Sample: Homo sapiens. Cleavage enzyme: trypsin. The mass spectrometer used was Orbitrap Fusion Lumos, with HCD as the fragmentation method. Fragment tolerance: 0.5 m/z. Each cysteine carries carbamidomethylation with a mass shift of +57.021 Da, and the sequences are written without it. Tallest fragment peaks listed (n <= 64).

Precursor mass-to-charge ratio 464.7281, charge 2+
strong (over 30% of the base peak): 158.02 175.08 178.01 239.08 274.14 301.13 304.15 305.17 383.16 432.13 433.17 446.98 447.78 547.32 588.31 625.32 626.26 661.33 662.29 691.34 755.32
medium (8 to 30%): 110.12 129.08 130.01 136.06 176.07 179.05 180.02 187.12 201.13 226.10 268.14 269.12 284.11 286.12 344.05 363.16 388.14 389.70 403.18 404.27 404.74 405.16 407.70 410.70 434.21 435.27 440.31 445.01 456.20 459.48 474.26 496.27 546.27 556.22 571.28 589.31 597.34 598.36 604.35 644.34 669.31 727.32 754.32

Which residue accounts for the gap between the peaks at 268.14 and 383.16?
With a residue mass of 115.03, aspartate (D) matches the gap of 115.02.

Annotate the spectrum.
175.08,y(1)
304.15,y(2)
546.27,y(4)
274.14,y(4)(2+)
661.33,y(5)
268.14,b(2)
383.16,b(3)
496.27,b(4)
625.32,b(5)
754.32,b(6)
286.12,y(2)-H2O

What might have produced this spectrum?
[Gln->pyro-Glu]-QRDIEER (99%)

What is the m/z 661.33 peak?
The peak at m/z 661.33 is y(5): the last 5 residues (DIEER), charge 1+.

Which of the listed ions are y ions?
y1, y2, y4 and y5.

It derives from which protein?
LINE-1 type transposase domain-containing protein 1 (L1TD1, Q5T7N2), residues 690 to 696 (other genes whose proteins hold it: 1).

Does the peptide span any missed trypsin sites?
It contains 1, located after R2.